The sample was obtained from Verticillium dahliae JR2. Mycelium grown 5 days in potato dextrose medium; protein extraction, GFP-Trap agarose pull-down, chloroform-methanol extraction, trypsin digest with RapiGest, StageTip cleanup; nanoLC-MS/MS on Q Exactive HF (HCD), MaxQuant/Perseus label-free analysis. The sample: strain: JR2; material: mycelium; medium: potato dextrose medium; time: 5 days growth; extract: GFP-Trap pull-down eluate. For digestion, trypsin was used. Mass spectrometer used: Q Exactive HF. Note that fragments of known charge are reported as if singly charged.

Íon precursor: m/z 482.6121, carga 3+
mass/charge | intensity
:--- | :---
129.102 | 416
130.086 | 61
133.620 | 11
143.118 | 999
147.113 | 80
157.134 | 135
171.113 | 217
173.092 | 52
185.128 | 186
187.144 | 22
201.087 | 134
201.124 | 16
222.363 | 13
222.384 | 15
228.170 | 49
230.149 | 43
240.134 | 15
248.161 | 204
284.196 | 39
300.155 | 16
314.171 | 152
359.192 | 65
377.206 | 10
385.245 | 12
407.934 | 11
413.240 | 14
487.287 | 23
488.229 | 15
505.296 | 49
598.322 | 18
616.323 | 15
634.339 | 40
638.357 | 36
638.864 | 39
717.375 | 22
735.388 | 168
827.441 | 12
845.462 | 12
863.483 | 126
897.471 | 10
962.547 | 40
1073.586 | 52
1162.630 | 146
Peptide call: GLLAEVKTEKETK
How sure: almost certain, 99%
Monoisotopic mass: 1444.8137 Da
Precursor error: +0.5 ppm
Intensity explained: 96%
Backbone bonds with an ion: 10 of 12
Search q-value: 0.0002
Source protein: HpcH/HpaI aldolase/citrate lyase domain-containing protein (BJF96_g15, A0A2J8CHM9)
Protein positions: 289-301
Protein's organism: Verticillium dahliae
Residues the ladder does not order: G1-L2, A4-E5
What each peak is:
* 147.11 = y1
* 248.16 = y2
* 377.21 = y3
* 505.30 = y4
* 634.34 = y5
* 735.39 = y6
* 863.48 = y7
* 962.55 = y8
* 1162.63 = y10
* 638.36 = y11^2
* 171.11 = b2
* 284.20 = b3
* 129.10 = y1-H2O
* 130.09 = y1-NH3
* 230.15 = y2-H2O
* 359.19 = y3-H2O
* 487.29 = y4-H2O
* 616.32 = y5-H2O
* 717.38 = y6-H2O
* 845.46 = y7-H2O
* 1073.59 = y9-H2O
* 143.12 = a2
* 157.13 = internal-LA-CO
* 173.09 = internal-AE-CO
* 185.13 = internal-LA
* 201.09 = internal-AE
* 228.17 = internal-VK
* 300.16 = internal-AEV
* 314.17 = internal-LAE
* 413.24 = internal-LAEV
* 638.86 = y11^2+i